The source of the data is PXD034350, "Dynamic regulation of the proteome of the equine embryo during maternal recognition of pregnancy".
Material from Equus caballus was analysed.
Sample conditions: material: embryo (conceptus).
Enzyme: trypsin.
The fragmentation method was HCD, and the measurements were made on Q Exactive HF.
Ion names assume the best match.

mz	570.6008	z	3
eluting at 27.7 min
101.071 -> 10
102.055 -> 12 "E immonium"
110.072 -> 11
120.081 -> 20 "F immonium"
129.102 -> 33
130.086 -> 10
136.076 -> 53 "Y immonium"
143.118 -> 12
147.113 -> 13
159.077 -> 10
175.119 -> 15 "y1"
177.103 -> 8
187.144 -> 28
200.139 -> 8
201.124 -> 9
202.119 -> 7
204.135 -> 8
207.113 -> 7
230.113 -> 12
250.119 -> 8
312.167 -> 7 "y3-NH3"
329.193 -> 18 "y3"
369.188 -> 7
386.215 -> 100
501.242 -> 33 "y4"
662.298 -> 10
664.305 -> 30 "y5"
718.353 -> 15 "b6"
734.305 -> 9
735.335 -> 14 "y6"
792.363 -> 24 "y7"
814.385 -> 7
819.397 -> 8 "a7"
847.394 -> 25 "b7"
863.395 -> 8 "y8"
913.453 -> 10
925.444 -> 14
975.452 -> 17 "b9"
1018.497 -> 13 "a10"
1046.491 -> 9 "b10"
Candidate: IFRDGEEAGAYD[+57.0215]GPR (confidence 35%)